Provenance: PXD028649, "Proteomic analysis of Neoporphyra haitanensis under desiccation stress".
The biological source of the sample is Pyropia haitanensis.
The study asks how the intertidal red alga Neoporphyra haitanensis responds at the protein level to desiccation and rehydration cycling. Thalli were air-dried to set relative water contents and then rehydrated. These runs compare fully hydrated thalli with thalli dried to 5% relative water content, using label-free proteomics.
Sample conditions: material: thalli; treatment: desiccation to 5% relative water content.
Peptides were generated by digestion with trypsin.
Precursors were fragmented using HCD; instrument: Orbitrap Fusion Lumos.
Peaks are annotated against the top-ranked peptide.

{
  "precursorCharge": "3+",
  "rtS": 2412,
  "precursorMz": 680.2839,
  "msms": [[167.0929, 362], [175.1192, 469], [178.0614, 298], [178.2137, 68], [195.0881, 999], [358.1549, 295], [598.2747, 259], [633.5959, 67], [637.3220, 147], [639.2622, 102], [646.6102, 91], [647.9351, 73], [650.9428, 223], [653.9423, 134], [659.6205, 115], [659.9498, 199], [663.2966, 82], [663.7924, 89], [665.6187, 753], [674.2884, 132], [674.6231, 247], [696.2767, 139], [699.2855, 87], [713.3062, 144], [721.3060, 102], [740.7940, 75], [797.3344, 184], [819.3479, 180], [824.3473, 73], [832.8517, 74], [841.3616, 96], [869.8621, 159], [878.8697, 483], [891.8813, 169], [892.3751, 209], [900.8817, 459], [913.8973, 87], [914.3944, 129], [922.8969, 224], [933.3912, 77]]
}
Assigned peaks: none made
Plausible peptides: no reliable match
Observed mass: 2037.830 Da